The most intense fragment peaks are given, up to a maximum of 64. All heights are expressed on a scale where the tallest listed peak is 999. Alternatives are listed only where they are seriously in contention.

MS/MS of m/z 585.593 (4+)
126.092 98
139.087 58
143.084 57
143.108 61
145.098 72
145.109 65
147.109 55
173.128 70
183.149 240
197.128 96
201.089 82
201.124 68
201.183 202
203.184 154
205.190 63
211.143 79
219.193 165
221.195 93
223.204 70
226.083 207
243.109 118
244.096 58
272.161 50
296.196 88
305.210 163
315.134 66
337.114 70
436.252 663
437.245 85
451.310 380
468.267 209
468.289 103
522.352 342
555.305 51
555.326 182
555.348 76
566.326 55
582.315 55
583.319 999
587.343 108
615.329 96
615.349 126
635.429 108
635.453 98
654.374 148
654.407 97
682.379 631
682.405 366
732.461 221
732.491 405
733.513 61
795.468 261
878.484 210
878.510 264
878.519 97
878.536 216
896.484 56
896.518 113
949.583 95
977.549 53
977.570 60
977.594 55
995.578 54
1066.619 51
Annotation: [(451.310, "y1 +K(itraq8)"), (522.352, "y2 +A"), (635.429, "y3 +L"), (732.491, "y4 +P"), (436.252, "b1 +(itraq8)-M"), (583.319, "b2 +F"), (682.379, "b3 +V"), (795.468, "b4 +L"), (896.518, "b5 +T"), (995.578, "b6 +V"), (1066.619, "b7 +A"), (878.510, "b5-H2O"), (977.570, "b6-H2O"), (555.326, "a2"), (654.407, "a3"), (183.149, "int(PL-CO)"), (197.128, "int(VP)"), (211.143, "int(PL)"), (243.109, "int(NQ)"), (305.210, "intact tag")]
Rank 1: (itraq8)-MFVLTVAAENQVPLAK(itraq8) (confidence 99%)
Chemical formula: C93[13C]14H179N25[15N]2O28S
Calculated monoisotopic mass: 2338.3544 Da
Matched intensity: 54%
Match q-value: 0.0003
Protein match: Cadherin-2 (CDH2, A0ABI7WKM7)
Taxon: Felis catus
Measured neutral mass: 2338.343 Da
Order not shown by the fragments: A8-V12

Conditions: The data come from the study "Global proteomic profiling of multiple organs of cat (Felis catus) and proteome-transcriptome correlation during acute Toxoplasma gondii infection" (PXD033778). Biological source: Felis catus. Recorded for this sample: time: 7 days post-infection. Enzyme: trypsin. Instrument used: TripleTOF 5600.